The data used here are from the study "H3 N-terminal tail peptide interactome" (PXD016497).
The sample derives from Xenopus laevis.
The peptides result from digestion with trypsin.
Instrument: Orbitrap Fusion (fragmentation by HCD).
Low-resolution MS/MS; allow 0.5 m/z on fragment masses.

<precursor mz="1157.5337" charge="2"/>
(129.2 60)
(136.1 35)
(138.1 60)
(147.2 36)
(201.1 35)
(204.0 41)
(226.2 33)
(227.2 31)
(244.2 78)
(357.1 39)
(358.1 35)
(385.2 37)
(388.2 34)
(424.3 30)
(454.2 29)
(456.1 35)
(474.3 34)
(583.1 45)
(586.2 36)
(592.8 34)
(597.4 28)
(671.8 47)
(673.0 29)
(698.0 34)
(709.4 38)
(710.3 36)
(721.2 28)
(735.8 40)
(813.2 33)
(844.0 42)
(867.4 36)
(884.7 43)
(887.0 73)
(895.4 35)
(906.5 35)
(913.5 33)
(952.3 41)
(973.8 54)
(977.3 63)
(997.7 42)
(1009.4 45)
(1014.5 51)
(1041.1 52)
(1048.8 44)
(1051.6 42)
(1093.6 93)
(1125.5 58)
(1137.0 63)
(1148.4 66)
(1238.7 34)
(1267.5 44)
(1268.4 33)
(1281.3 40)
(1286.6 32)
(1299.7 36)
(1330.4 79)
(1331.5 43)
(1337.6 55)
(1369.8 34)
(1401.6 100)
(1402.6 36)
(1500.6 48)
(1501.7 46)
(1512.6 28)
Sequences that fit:
* LTQSPCALVASQYGWSGNM(+15.99)ER 90%
PTMs: oxidation on M19
Formula: C98H152N28O33S2
Calculated monoisotopic mass: 2313.0518 Da
Intensity explained: 21%
Observed mass: 2313.053 Da
Annotation:
  136.1 imm. Y
  709.4 y6
  895.4 y7
  913.5 b9
  952.3 y8
  1148.4 precursor-H2O++
  1330.4 y11
  1331.5 y11 13C
  1401.6 y12
  1402.6 y12 13C
  1500.6 y13
  1501.7 y13 13C